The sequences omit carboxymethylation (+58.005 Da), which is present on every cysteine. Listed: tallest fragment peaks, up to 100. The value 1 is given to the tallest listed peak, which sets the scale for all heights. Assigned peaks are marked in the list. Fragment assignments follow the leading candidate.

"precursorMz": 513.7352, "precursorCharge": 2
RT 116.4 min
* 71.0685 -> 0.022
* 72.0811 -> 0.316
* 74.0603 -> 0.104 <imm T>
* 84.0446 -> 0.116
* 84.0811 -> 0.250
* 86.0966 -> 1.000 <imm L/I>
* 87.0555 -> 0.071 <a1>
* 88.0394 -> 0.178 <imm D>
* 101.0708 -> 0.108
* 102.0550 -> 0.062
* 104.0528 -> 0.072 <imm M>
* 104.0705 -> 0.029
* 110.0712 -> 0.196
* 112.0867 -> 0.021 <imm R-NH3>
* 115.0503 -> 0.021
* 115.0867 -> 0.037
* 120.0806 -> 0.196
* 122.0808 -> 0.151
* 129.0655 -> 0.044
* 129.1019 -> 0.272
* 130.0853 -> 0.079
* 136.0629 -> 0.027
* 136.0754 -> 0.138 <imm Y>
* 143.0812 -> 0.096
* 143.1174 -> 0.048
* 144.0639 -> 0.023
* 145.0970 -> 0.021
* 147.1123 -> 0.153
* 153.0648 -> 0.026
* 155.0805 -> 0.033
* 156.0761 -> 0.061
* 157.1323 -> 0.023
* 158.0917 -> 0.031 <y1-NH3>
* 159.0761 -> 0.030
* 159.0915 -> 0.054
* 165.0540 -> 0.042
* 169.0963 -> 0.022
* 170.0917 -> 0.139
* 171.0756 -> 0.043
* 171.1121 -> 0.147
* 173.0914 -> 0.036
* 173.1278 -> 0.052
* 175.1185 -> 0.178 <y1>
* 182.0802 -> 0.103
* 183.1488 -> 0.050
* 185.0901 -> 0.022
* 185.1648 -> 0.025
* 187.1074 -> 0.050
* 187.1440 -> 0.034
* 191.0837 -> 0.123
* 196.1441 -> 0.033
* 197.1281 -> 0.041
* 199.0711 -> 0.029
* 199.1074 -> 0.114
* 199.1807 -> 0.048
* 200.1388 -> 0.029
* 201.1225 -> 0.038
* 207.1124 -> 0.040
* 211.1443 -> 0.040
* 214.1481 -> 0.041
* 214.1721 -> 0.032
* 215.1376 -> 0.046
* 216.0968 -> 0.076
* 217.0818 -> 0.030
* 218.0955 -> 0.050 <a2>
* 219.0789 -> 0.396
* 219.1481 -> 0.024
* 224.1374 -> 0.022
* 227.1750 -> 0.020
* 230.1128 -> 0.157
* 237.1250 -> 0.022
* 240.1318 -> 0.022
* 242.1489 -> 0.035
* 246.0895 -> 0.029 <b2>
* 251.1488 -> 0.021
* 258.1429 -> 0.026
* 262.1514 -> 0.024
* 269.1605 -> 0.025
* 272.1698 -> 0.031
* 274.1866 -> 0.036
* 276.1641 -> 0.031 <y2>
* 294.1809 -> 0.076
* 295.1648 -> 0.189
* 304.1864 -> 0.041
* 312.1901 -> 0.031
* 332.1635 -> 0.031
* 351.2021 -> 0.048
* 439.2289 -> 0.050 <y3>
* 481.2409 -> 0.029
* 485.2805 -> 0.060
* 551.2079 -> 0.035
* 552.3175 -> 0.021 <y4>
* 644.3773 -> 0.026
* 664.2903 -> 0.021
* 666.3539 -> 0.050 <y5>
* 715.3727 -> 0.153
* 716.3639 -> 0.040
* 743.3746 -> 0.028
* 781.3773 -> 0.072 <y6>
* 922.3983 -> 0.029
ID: NMDNLYTR (prob. 99%)
Mods: none
Precursor error: -4.1 ppm
Intensity explained: 27%
Backbone bonds with an ion: 6 of 7
Observed mass: 1025.456 Da
Order taken from the database: N1-M2

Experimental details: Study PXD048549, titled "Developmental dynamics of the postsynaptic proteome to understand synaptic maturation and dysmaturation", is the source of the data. Species listed for the study: Callithrix jacchus and Mus musculus. The sample: health: normal; time: adult; extract: postsynaptic density fraction. Proteolysis: trypsin. How were the spectra acquired? On Q Exactive HF-X, using HCD.